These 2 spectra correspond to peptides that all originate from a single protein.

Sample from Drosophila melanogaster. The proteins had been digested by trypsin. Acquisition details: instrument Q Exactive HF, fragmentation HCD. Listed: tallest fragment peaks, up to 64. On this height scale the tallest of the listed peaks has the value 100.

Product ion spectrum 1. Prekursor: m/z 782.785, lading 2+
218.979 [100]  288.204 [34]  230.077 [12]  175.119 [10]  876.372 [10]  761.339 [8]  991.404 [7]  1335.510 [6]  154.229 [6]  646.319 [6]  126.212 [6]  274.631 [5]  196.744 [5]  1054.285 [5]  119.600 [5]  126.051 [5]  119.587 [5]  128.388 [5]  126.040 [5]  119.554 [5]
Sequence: NDDNDDDDDQDIR (almost certain)
Fragment ions:
* 288.204 = y2
* 230.077 = b2
* 175.119 = y1
* 876.372 = y7
* 761.339 = y6
* 991.404 = y8
* 1335.510 = y11
* 646.319 = y5

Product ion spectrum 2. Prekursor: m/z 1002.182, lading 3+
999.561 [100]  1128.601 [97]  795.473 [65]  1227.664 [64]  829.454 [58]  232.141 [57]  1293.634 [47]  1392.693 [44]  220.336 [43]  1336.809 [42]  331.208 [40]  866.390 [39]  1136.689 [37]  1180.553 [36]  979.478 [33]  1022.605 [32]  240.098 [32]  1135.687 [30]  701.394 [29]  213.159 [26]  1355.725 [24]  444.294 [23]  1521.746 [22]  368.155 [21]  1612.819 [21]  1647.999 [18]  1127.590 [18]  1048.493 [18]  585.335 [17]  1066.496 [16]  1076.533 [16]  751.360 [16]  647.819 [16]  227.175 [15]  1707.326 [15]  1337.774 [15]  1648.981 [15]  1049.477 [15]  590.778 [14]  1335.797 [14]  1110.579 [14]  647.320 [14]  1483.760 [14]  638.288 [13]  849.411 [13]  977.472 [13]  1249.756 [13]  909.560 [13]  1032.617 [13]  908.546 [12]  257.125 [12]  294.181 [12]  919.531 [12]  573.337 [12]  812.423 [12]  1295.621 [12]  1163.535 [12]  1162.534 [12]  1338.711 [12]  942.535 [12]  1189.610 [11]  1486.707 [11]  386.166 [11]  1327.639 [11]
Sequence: IEEHELDLSNLVEQQVQ[Deamidated]GIQQEIVGR (almost certain)
Fragment ions:
* 999.561 = y9
* 1128.601 = y10
* 1227.664 = y11
* 829.454 = y7
* 232.141 = y2
* 1293.634 = b11
* 1392.693 = b12
* 331.208 = y3
* 866.390 = b7
* 1180.553 = b10
* 979.478 = b8
* 701.394 = y6
* 213.159 = internal LV
* 1355.725 = y12
* 444.294 = y4
* 1521.746 = b13
* 368.155 = internal EQQ-H2O
* 1612.819 = y14
* 1127.590 = y20^2
* 1048.493 = b9-H2O
* 1066.496 = b9
* 751.360 = b6
* 647.819 = b11^2 iso1
* 590.778 = b10^2
* 1110.579 = y10-H2O
* 647.320 = b11^2
* 257.125 = internal QQ
* 573.337 = y5
* 812.423 = y7-NH3
* 1163.535 = b10-NH3
* 1162.534 = b10-H2O
* 1338.711 = y12-NH3
* 942.535 = y8
* 386.166 = internal EQQ

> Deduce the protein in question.
Fat-body protein 1 (Fbp1, Q04691).

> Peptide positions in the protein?
NDDNDDDDDQDIR (362-374), IEEHELDLSNLVEQQVQGIQQEIVGR (805-830).

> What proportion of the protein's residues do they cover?
Coverage: 39 of 1029 residues, 4%.